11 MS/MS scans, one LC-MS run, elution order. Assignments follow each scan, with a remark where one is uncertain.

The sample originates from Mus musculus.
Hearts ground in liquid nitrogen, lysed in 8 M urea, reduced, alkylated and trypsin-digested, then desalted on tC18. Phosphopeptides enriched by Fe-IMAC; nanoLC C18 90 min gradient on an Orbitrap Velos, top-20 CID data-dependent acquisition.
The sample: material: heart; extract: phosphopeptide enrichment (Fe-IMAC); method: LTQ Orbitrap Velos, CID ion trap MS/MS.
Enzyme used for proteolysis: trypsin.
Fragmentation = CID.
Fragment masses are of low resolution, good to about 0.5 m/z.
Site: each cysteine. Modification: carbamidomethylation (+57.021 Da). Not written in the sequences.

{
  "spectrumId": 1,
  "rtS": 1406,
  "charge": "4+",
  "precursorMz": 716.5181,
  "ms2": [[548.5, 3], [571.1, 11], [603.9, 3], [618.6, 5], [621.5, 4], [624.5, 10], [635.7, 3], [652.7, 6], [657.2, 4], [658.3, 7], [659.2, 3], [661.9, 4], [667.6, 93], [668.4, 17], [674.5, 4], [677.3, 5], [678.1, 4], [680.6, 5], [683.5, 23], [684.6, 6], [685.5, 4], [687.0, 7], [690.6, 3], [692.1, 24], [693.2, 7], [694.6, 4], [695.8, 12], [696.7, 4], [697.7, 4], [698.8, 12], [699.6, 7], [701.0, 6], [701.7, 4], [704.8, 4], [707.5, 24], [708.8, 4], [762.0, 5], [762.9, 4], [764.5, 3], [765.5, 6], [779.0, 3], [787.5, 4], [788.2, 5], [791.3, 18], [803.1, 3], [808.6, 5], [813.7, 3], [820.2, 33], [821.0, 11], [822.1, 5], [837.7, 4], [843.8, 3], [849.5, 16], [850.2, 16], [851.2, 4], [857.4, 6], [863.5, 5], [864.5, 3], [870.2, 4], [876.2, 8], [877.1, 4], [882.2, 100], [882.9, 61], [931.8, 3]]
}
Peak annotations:
ion	m/z
y4	571.1
y20(3+)	820.2
y22(3+)	882.2
b8-H2O or y19(3+)	791.3
precursor-H3PO4(4+)	692.1
Sequence: AFGESSTES[Phospho]DEDEEEGCSHKHCVR isolated at M+1
Confidence: unlikely
Could also be: AFGES[Phospho]STESDEDEEEGCSHKHCVR isolated at M+1 (unlikely); AFGESS[Phospho]TESDEDEEEGCSHKHCVR isolated at M+1 (unlikely); AFGESSTESDEDEEEGCS[Phospho]HKHCVR isolated at M+1 (unlikely)
Positional isomers that this scan does not fully resolve.

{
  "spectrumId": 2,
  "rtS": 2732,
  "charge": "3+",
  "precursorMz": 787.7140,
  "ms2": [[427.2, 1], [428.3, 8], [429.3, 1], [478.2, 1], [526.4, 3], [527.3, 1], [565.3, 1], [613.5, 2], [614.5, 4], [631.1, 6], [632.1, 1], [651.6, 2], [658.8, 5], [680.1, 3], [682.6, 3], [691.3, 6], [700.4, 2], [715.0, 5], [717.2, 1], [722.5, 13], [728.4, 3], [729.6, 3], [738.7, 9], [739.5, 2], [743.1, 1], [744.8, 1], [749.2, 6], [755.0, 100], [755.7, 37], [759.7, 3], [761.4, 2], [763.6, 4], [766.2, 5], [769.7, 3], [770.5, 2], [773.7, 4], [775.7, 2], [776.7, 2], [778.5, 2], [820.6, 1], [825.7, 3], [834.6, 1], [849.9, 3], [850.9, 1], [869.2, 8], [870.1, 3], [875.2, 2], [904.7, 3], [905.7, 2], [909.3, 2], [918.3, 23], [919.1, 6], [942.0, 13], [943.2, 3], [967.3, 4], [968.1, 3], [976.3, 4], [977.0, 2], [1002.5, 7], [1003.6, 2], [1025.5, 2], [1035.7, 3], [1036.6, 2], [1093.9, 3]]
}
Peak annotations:
ion	m/z
y4	428.3
y10	1002.5
y12(2+)	614.5
y22(3+)	738.7
b5	526.4
b14(2+)	728.4
b13-H3PO4(2+)	631.1
y18(2+) or b19-H3PO4(2+)	918.3
precursor-H3PO4(3+)	755.0
y4 isotope	429.3
b5 isotope	527.3
y10 isotope	1003.6
Sequence: FAAHVSPAQGS[Phospho]PKPAPAAS[Phospho]PGVR isolated at M+1
Confidence: possible

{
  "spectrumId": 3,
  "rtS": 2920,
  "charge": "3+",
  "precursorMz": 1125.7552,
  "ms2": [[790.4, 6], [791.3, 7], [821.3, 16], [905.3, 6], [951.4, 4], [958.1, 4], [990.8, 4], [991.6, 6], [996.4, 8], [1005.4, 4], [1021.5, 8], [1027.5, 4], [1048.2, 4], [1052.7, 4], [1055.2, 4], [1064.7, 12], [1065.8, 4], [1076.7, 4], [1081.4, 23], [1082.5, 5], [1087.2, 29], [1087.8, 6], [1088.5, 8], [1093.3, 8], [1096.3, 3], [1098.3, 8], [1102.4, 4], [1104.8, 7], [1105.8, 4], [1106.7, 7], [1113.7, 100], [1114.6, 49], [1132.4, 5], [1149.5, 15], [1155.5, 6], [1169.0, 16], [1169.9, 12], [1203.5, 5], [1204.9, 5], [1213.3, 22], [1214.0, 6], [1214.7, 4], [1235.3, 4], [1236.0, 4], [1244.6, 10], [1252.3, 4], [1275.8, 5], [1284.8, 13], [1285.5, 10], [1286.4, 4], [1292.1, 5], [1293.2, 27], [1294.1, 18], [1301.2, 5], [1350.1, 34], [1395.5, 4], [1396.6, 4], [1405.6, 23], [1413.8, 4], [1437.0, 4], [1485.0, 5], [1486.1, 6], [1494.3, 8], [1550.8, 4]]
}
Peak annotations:
ion	m/z
y15(2+)	821.3
y20(2+)	1113.7
y22(2+)	1213.3
y24(2+)	1350.1
y26(2+)	1494.3
b6	790.4
b8	1021.5
b9	1149.5
y21-H2O(2+)	1169.0
y23-H3PO4(2+)	1244.6
b9-NH3	1132.4
Sequence: DCLCQLCAQPM[Oxidation]SSS[Phospho]PKEASCSSN[Deamidated]CAGCGR
Confidence: likely

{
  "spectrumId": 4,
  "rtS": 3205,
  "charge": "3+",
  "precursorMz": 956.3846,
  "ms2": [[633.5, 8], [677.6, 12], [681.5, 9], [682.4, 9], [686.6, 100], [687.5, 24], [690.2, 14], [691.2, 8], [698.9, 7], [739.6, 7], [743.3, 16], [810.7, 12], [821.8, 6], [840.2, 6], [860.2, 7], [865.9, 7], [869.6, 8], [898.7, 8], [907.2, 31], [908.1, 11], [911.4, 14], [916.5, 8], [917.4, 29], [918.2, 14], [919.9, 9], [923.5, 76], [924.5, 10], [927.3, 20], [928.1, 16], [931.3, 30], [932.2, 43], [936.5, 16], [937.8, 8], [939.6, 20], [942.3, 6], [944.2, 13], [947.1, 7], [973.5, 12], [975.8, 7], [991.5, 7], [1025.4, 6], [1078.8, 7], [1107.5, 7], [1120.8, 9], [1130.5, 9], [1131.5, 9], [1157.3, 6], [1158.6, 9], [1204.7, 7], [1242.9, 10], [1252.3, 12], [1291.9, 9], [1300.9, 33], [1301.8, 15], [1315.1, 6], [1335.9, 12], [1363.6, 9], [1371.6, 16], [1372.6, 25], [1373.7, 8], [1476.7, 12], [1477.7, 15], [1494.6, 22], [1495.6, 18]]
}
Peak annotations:
ion	m/z
y8	936.5
y10	1130.5
y13	1371.6
y13(2+)	686.6
y14(2+)	743.3
y16(2+)	821.8
y22(2+)	1204.7
b13	1494.6
b17(2+)	917.4
b24(2+)	1300.9
y13-H2O(2+)	677.6
b12-H2O	1363.6
b13-H3PO4(2+)	698.9
b18-H3PO4(2+)	916.5
precursor-H3PO4(3+)	923.5
b13 isotope	1495.6
Sequence: SRTLS[Phospho]QSS[Phospho]ESGTLPSGPPGHTM[Oxidation]EVSC isolated at M+2
Confidence: unlikely
Could also be: SRTLS[Phospho]QSSES[Phospho]GTLPSGPPGHTM[Oxidation]EVSC isolated at M+2 (unlikely); SRTLS[Phospho]QS[Phospho]SESGTLPSGPPGHTM[Oxidation]EVSC isolated at M+2 (unlikely); S[Phospho]RTLS[Phospho]QSSESGTLPSGPPGHTM[Oxidation]EVSC isolated at M+2 (unlikely)
Positional isomers that this scan does not fully resolve.

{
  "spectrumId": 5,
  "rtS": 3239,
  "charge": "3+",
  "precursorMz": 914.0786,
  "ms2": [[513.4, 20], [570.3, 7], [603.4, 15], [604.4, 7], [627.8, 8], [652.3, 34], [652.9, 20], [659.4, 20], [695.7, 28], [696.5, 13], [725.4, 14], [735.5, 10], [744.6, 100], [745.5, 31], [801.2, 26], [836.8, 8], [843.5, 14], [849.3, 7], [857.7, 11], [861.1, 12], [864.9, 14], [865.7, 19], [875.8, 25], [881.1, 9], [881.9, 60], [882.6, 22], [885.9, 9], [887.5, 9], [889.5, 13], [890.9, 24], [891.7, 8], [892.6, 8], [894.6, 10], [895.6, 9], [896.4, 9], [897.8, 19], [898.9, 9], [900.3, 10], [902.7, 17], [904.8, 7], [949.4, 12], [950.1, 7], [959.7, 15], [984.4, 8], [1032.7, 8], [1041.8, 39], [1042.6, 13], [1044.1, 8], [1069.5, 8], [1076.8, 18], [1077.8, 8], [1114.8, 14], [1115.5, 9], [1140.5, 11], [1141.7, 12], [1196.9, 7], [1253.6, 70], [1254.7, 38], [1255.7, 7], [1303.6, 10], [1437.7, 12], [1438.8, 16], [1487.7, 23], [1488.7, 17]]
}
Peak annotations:
ion	m/z
y5	513.4
y7	725.4
y12	1303.6
y12(2+)	652.3
y14	1487.7
y14(2+)	744.6
y15(2+)	801.2
y16(2+)	836.8
y18(2+)	949.4
y20(2+)	1041.8
y22(2+)	1141.7
b6	659.4
b8	843.5
b10	1069.5
b11	1140.5
b12	1253.6
b14	1437.7
b21(2+)	1114.8
y14-H2O(2+)	735.5
y20-H2O(2+)	1032.7
b5-H2O	570.3
b19-H3PO4(2+)	959.7
y14-H3PO4(2+) or y13(2+)	695.7
precursor-H3PO4(3+)	881.9
b12 isotope	1254.7
y14 isotope	1488.7
Sequence: SKDQEAPSPEALPSPGQES[Phospho]PDGPSPR
Confidence: confident

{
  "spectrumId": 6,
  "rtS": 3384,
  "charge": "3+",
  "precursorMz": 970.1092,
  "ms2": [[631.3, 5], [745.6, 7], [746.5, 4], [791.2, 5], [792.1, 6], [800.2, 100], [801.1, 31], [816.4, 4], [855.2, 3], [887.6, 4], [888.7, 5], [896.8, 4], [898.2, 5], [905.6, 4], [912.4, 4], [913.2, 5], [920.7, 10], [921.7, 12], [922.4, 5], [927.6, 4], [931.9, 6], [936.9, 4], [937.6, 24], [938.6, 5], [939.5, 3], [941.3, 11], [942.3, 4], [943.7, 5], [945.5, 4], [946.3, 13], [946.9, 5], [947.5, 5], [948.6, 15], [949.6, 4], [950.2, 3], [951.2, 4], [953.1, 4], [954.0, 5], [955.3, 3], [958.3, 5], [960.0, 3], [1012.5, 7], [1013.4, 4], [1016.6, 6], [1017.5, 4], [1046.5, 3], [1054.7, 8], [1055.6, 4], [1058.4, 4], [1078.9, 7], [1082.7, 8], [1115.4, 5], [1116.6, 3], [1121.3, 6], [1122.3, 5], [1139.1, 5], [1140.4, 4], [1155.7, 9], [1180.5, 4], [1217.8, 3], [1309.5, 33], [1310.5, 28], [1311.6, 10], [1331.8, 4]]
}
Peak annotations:
ion	m/z
y6	631.3
y8	816.4
y9	887.6
y10	1016.6
y19(2+)	948.6
y21(2+)	1054.7
b8	1012.5
b10	1180.5
b11	1309.5
b17(2+)	946.3
b21(2+)	1139.1
y16(2+) or b6	800.2
b8 isotope	1013.4
y10 isotope	1017.5
b11 isotope	1310.5
Sequence: RSS[Phospho]LM[Oxidation]EPDPAEPPSTTVEAANGAEQAR isolated at M+1
Confidence: possible
Could also be: RS[Phospho]SLM[Oxidation]EPDPAEPPSTTVEAANGAEQAR isolated at M+1 (possible)
Positional isomers that this scan does not fully resolve.

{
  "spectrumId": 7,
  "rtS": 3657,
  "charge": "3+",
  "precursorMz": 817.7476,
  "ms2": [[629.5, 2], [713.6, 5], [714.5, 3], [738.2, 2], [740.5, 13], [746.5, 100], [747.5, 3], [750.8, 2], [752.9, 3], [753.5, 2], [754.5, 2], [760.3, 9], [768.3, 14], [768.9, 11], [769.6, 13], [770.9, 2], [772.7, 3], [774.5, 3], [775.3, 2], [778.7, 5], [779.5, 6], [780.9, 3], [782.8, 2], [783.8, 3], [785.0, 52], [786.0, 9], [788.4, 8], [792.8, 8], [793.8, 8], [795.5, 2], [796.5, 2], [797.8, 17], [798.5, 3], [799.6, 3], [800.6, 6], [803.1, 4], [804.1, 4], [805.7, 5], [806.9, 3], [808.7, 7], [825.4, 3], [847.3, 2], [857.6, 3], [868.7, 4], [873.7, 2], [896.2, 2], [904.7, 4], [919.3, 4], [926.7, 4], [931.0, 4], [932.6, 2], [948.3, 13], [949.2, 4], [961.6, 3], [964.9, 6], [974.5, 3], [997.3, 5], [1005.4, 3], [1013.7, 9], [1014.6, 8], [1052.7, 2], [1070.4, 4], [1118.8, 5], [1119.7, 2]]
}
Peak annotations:
ion	m/z
y18(2+)	948.3
y19(2+)	1013.7
b22(3+)	768.9
y21(3+) or y14(2+)	746.5
y15(2+) or y16-H3PO4(2+)	797.8
precursor-H3PO4(3+)	785.0
Sequence: VDPIMSDVTPTS[Phospho]PKKTSATAVPK isolated at M+1
Confidence: possible
Could also be: VDPIMSDVTPTSPKKTS[Phospho]ATAVPK isolated at M+1 (unlikely)
Positional isomers that this scan does not fully resolve.

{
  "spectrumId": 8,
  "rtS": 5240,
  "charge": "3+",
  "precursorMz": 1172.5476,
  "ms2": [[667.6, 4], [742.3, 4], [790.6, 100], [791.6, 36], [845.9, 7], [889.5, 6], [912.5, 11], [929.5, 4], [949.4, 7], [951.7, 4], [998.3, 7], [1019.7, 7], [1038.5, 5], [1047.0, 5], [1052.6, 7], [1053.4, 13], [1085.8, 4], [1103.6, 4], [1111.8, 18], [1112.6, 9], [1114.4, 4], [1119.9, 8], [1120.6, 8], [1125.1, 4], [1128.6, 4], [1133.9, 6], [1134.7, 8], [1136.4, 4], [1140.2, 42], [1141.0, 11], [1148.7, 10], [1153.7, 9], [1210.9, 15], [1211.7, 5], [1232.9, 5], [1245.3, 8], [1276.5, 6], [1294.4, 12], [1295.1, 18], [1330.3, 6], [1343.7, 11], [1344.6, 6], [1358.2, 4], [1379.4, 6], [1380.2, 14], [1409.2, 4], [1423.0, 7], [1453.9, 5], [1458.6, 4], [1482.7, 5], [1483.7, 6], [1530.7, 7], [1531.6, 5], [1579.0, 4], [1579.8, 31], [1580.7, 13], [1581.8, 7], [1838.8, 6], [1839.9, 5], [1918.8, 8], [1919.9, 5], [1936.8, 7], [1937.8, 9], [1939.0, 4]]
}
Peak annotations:
ion	m/z
y9	1052.6
y14	1579.8
y14(2+)	790.6
y20(2+)	1111.8
y22(2+)	1210.9
y24(2+)	1343.7
y25(2+)	1379.4
y26(2+)	1423.0
b10	929.5
b19	1936.8
y10-NH3	1148.7
y23-H3PO4(2+)	1245.3
y24-H3PO4(2+)	1295.1
y25-H3PO4(2+)	1330.3
b10-NH3	912.5
b13-H2O	1276.5
b19-H3PO4	1838.8
b19-H2O	1918.8
b28-H3PO4(2+)	1409.2
b13 or y23(2+)	1294.4
precursor-H3PO4(3+)	1140.2
y14 isotope	1580.7
b19-H3PO4 isotope	1839.9
b19-H2O isotope	1919.9
b19 isotope	1937.8
Sequence: SANSPQSSAVS[Phospho]PTPDITSEPPGYIYSSNFHAVK
Confidence: probable

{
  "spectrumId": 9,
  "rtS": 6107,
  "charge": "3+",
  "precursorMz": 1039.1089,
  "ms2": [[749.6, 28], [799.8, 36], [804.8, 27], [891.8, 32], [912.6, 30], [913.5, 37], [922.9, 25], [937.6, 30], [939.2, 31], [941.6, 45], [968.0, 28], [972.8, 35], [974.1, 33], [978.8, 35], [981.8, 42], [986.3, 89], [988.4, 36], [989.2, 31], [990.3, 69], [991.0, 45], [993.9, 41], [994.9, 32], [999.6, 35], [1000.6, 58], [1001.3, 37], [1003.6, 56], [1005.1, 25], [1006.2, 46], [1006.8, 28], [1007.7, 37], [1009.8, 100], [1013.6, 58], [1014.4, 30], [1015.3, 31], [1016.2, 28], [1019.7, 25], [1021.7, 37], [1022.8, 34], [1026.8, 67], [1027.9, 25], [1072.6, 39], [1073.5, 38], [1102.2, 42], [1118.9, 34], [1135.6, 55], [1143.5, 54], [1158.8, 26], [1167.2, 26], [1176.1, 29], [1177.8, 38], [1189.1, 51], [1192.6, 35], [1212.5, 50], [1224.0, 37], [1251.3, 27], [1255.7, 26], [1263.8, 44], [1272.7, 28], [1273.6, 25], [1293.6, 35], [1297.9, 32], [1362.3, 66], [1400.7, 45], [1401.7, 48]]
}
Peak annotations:
ion	m/z
y8	912.6
y9	1072.6
y10	1143.5
y11	1272.7
y13	1400.7
y17(2+)	939.2
b13	1401.7
b21(2+)	1102.2
b25(2+)	1362.3
b19-H3PO4(2+)	937.6
precursor-H3PO4(3+)	1006.2
y11 isotope	1273.6
Sequence: RGTGGDS[Phospho]GPEEDYLSLGAEACNFMQSSAK isolated at M+1
Confidence: possible
Could also be: RGT[Phospho]GGDSGPEEDYLSLGAEACNFMQSSAK isolated at M+1 (unlikely); RGTGGDSGPEEDYLS[Phospho]LGAEACNFMQSSAK isolated at M+1 (unlikely); RGTGGDSGPEEDY[Phospho]LSLGAEACNFMQSSAK isolated at M+1 (unlikely)
Positional isomers that this scan does not fully resolve.

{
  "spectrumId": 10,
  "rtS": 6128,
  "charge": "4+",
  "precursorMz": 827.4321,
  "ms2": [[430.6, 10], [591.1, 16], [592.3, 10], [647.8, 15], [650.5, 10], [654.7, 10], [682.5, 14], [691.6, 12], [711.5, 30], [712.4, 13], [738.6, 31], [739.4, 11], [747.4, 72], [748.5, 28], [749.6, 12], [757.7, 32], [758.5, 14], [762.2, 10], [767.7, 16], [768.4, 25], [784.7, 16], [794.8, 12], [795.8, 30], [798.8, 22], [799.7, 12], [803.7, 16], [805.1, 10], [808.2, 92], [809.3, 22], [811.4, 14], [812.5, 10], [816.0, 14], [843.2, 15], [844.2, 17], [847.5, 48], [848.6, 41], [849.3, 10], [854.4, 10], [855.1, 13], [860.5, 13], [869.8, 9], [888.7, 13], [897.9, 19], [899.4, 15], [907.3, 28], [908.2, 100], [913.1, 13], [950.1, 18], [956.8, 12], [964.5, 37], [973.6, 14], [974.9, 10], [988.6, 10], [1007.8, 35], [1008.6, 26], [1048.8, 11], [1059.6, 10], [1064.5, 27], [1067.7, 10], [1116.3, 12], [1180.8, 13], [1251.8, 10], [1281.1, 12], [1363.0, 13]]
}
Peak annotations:
ion	m/z
y6	650.5
y7	747.4
y8	860.5
y9	988.6
y10	1059.6
y15(2+)	757.7
y16(2+)	808.2
y20(2+)	1007.8
b8	711.5
b13	1180.8
b19(2+)	897.9
b27(2+)	1281.1
b19-H2O(2+)	888.7
b8 isotope	712.4
y7 isotope	748.5
Sequence: PAAVTSALSPEGVLSIQATPASAQAQLPS[Phospho]PPAAK
Confidence: probable

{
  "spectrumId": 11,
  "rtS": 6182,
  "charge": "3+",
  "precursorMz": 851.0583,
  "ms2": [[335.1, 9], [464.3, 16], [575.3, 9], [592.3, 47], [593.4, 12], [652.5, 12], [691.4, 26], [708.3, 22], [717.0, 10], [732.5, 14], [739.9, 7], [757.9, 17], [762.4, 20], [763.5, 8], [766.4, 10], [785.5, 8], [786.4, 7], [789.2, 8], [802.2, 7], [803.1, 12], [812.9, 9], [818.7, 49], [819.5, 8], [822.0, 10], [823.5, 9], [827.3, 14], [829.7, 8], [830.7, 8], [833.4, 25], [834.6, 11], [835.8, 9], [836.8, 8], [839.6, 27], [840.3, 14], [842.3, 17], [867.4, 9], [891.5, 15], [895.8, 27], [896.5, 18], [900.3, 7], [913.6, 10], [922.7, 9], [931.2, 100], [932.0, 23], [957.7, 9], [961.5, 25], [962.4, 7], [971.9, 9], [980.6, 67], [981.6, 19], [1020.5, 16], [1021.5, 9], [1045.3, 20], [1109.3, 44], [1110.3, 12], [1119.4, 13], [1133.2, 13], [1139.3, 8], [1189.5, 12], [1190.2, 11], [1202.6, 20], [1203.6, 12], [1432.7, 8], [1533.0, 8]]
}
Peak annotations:
ion	m/z
y2	335.1
y3	464.3
y4	592.3
y5	691.4
y6	762.4
y7	891.5
y8	1020.5
b6	732.5
b7	833.4
b8	961.5
b10	1202.6
b11(2+)	652.5
b12	1432.7
b12(2+)	717.0
b13(2+)	766.4
b15(2+)	895.8
b16(2+)	931.2
b17(2+)	980.6
b19(2+)	1109.3
b14-H2O(2+)	822.0
y4 isotope	593.4
y6 isotope	763.5
b7 isotope	834.6
b8 isotope	962.4
y8 isotope	1021.5
b10 isotope	1203.6
Sequence: [Formyl]-KMESDLTQLQTEVEEAVQECR
Confidence: likely